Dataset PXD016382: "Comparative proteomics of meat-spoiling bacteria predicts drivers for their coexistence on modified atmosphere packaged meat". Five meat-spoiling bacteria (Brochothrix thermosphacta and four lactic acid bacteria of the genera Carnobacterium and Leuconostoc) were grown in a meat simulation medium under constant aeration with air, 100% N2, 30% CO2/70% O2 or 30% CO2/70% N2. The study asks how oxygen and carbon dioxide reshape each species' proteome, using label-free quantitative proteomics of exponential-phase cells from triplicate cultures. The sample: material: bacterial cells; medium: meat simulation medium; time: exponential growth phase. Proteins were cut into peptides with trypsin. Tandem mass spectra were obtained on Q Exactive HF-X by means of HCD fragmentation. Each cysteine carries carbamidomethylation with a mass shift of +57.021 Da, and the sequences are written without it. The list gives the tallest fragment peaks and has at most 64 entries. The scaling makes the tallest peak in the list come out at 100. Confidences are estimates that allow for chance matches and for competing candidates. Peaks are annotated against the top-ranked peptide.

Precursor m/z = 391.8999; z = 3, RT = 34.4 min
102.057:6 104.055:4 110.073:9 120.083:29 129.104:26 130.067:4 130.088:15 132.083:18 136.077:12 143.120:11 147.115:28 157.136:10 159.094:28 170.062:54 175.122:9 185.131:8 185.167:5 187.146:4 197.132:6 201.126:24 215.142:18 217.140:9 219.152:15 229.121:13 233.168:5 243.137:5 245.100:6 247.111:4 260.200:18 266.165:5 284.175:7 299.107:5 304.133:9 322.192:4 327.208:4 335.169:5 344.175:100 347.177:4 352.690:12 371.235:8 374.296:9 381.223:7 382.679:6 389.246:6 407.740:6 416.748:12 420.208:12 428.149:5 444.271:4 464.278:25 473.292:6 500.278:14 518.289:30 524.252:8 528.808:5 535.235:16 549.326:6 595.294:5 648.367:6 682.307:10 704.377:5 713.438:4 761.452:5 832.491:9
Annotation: 147.115 -> y1 +K; 284.175 -> y2 +H; 648.367 -> y5 +NHI; 761.452 -> y6 +L; 832.491 -> y7 +A; 416.748 -> y7 2+; 473.292 -> y8 2+ +I; 229.121 -> b2 +VE; 129.104 -> y1-H2O; 130.088 -> y1-NH3; 266.165 -> y2-H2O; 528.808 -> y9-H2O 2+; 201.126 -> a2; 102.057 -> E immonium; 110.073 -> H immonium
Rank 1: VEIALNHIHK
Certainty: 99%
Share of listed intensity explained: 22%
Backbone bonds with an ion: 6 of 9
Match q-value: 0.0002
Precursor neutral mass: 1172.678 Da